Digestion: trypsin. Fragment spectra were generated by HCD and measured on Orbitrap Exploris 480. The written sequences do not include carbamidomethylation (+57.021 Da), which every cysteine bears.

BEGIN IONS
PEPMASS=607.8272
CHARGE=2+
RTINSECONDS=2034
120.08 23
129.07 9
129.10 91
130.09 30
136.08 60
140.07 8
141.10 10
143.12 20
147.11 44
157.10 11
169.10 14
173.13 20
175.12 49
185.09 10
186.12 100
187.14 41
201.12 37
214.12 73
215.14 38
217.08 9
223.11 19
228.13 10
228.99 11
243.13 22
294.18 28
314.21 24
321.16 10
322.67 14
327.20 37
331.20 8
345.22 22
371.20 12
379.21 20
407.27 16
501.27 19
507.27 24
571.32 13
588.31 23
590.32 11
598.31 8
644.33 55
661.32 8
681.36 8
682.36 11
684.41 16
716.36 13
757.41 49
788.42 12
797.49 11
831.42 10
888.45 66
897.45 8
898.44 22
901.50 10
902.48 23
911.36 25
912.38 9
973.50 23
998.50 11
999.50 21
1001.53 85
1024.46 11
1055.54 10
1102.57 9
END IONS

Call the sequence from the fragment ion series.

From precursor m/z 607.8272 and charge 2+, the neutral mass comes to 1213.640 Da.

y series | from C-terminus | start H2O + H+ (19.018):
y1 175.12: +156.10 = R
y3 379.21: +204.09 = perhaps F + G (order unknown)
y4 507.27: +128.06 = Q
y5 644.33: +137.06 = H
y6 757.41: +113.08 = L/I
y7 888.45: +131.04 = M
y8 1001.53: +113.08 = L/I
Delta (MH+ - last y): 213.12 = perhaps G + R, or N + V (order unknown)

b fragments, read from the N-terminus, starting with one proton (1.007):
b2 214.12: +213.11 = perhaps G + R, or N + V (order unknown)
b3 327.20: +113.08 = L/I
b5 571.32: +244.12 = perhaps F + P, or L/I + M (order unknown)

Partial sequence: [gap 213.11]LMLHQ[gap 204.09]R. Any L could be I.

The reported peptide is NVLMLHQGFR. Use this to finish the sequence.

NV weighs 213.111, for the gap of 213.11.
GF weighs 204.090, for the gap of 204.09.
Peptide mass: 1213.639 Da (calculated).

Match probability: 99%
Ion assignments: 175.12 y1; 379.21 y3; 507.27 y4; 644.33 y5; 322.67 y5^2; 757.41 y6; 888.45 y7; 1001.53 y8; 501.27 y8^2; 214.12 b2; 327.20 b3; 571.32 b5; 186.12 a2; 120.08 F immonium